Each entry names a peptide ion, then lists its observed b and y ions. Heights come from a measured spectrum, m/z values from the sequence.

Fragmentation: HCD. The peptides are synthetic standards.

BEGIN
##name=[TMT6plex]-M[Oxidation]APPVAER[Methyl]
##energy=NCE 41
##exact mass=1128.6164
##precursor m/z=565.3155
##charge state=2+
{189.135, 100} y1
{293.171, 3} y5 2+
{318.177, 5} y2
{341.698, 7} y6 2+
{377.206, 15} b1
{389.214, 6} y3
{448.243, 19} b2
{488.283, 3} y4
{545.295, 4} b3
{585.336, 13} y5
{682.388, 47} y6
{741.417, 4} b5
{753.425, 44} y7
{812.454, 2} b6
END

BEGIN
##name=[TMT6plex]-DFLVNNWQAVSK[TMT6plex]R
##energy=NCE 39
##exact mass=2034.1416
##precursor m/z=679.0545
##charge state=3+
{175.119, 52} y1
{266.692, 3} y2 2+
{310.208, 2} y3 2+
{345.197, 71} b1
{359.742, 7} y4 2+
{395.261, 11} y5 2+
{459.290, 8} y6 2+
{492.266, 60} b2
{532.377, 4} y2
{552.330, 13} y7 2+
{605.350, 100} b3
{609.351, 13} y8 2+
{619.409, 19} y3
{666.373, 24} y9 2+
{704.418, 62} b4
{715.907, 22} y10 2+
{718.477, 17} y4
{789.514, 33} y5
{818.461, 38} b5
{845.983, 22} y12 2+
{917.573, 23} y6
{931.022, 21} b12 2+
{932.504, 58} b6
{1103.652, 8} y7
{1118.583, 5} b7
{1217.695, 5} y8
{1246.642, 3} b8
{1331.738, 7} y9
END

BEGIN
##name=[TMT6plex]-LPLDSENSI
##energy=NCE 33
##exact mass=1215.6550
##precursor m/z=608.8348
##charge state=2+
{132.102, 15} y1
{219.134, 46} y2
{333.177, 6} y3
{343.254, 88} b1
{553.391, 46} b3
{668.418, 100} b4
{755.450, 56} b5
{884.493, 98} b6
{998.536, 33} b7
{1085.568, 8} b8
END

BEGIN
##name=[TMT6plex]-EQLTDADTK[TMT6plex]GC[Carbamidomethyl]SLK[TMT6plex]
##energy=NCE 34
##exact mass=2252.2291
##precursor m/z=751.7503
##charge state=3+
{359.213, 21} b1
{376.276, 17} y1
{487.271, 17} b2
{489.360, 4} y2
{575.855, 7} y6 2+
{576.392, 5} y3
{600.355, 10} b3
{626.378, 100} y7 2+
{683.892, 4} y8 2+
{701.403, 6} b4
{719.410, 62} y9 2+
{730.904, 11} b9 2+
{736.422, 5} y4
{759.414, 5} b10 2+
{776.924, 7} y10 2+
{793.444, 13} y5
{816.430, 31} b5
{827.448, 13} y11 2+
{839.430, 4} b11 2+
{882.946, 4} b12 2+
{883.990, 10} y12 2+
{887.467, 3} b6
{939.488, 10} b13 2+
{948.019, 9} y13 2+
{1002.494, 29} b7
{1103.542, 2} b8
{1251.750, 1} y7
END